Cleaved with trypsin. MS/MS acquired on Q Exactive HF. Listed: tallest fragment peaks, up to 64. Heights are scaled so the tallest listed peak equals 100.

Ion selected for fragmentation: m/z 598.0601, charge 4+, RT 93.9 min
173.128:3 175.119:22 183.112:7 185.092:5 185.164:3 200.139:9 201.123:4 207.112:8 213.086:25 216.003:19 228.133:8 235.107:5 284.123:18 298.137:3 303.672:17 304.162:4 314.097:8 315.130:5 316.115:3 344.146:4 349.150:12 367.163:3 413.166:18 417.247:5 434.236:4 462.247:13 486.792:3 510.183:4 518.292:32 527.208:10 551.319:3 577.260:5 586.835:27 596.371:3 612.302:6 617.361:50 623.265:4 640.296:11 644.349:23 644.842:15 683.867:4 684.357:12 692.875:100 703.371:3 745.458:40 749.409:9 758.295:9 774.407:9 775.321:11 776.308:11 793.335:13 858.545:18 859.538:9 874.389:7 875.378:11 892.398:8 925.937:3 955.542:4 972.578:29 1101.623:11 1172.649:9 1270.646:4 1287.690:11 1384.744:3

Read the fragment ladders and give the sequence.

Charge 4+ and m/z 598.0601 put the neutral mass of the precursor at 2388.211 Da.

In the y series, reading runs from the C-terminus and begins at water plus a proton (19.018):
y1 175.119: +156.101 = R
y2 304.162: +129.043 = E
y3 417.247: +113.085 = L/I
y4 518.292: +101.045 = T
y5 617.361: +99.069 = V
y6 745.458: +128.097 = K
y7 858.545: +113.087 = L/I
y8 972.578: +114.033 = N
y9 1101.623: +129.045 = E
y10 1172.649: +71.026 = A
y11 1287.690: +115.041 = D
y12 1384.744: +97.054 = P
From: last y ion; to: whole peptide (MH+); difference: 1004.47 = a gap, left open

b-ion ladder, read starting at the N-terminus, from a single proton (1.007):
b2 235.107: +234.100 = a gap that may be A + Y, or F + S, or H + P (this step gives no order)
b3 349.150: +114.043 = N
b5 577.260: +228.110 = a gap that may be D + L/I, or E + V, or M + P (this step gives no order)
b7 793.335: +216.075 = a gap that may be D + T, or E + S (this step gives no order)
b8 892.398: +99.063 = V

From b 892.398, y 1384.744 and the neutral mass: 113.08 = L/I

Partial sequence: [234.100]N[228.110][216.075]VLPDAENLKVTLER. Any L could be I.

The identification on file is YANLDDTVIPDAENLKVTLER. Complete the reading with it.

- YA: calculated 234.100, observed 234.100
- LD: calculated 228.111, observed 228.110
- DT: calculated 216.075, observed 216.075
Whole peptide: calculated 2388.217 Da, measured 2388.211.

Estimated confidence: very high, 99%
Annotation:
  692.875 y12^2+
  617.361 y5
  745.458 y6
  518.292 y4
  972.578 y8
  586.835 y10^2+
  213.086 internal PD
  644.349 y11^2+
  175.119 y1
  413.166 internal PDAE
  284.123 internal PDA
  858.545 y7
  793.335 b7
  462.247 y12^3+
  684.357 y12-NH3^2+
  349.150 b3
  640.296 internal PDAENL
  776.308 b7-NH3
  1101.623 y9
  775.321 b7-H2O
  875.378 b8-NH3
  1287.690 y11
  527.208 internal PDAEN
  1172.649 y10
  200.139 internal NL-CO
  749.409 y13^2+
  228.133 internal NL
  892.398 b8
  207.112 a2
  183.112 internal TV-H2O
  874.389 b8-H2O
  185.092 internal PD-CO
  235.107 b2
  577.260 b5
  315.130 internal AEN
  417.247 y3
  955.542 y8-NH3
  344.146 internal LDD
  201.123 internal TV
  304.162 y2
  683.867 y12-H2O^2+
  1270.646 y11-NH3
  551.319 y9^2+
  486.792 y8^2+
  1384.744 y12
  173.128 internal TV-CO
  316.115 internal DAE